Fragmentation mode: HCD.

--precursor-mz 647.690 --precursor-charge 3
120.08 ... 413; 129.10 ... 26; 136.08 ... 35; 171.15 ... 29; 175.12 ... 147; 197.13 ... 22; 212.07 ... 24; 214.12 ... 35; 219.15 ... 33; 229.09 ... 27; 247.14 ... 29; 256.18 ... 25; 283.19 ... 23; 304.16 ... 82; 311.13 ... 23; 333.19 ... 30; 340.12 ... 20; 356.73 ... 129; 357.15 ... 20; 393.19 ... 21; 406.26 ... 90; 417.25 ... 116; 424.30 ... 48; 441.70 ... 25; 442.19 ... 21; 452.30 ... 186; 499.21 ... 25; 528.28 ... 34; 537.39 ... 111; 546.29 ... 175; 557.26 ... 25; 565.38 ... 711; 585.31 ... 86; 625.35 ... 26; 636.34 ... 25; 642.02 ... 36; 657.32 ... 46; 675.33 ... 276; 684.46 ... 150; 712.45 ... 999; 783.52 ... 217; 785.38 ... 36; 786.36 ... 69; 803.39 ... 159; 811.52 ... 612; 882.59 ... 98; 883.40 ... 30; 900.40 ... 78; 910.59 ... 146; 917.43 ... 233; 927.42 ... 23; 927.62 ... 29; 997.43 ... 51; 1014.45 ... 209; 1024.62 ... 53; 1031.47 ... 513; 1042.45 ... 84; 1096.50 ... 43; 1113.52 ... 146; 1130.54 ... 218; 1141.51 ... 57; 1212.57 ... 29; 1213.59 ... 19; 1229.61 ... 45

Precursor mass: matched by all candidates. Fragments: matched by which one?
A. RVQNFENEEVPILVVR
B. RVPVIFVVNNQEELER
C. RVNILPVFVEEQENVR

B, that is, RVPVIFVVNNQEELER. Matched ions (b and y): 2 for A, 20 for B and 2 for C.

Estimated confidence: 99%
Peak annotations:
- b6+, 712.45
- b5+, 565.38
- b7+, 811.52
- y8+, 1031.47
- b2-NH3++, 120.08
- y5+, 675.33
- y7+, 917.43
- y9+, 1130.54
- a7+, 783.52
- y8-NH3+, 1014.45
- b4+, 452.30
- y4+, 546.29
- y6+, 803.39
- a6+, 684.46
- y1+, 175.12
- b8+, 910.59
- y9-NH3+, 1113.52
- b6++, 356.73
- y3+, 417.25
- a5+, 537.39
- a8+, 882.59
- b7++, 406.26
- y2+, 304.16
- y7-NH3+, 900.40
- y6-NH3+, 786.36
- b9+, 1024.62
- a4+, 424.30
- y5-H2O+, 657.32
- y10+, 1229.61
- parent-NH3+++, 642.02
- y6-H2O+, 785.38
- internal VN, 214.12
- y4-H2O+, 528.28
- internal FV-CO, 219.15
- internal FV, 247.14
- internal NN, 229.09
- b11-NH3++, 625.35
- b2+, 256.18
- y9-NH3++, 557.26
- b5++, 283.19
- internal VP, 197.13
- y6-H2O++, 393.19
- internal NNQ, 357.15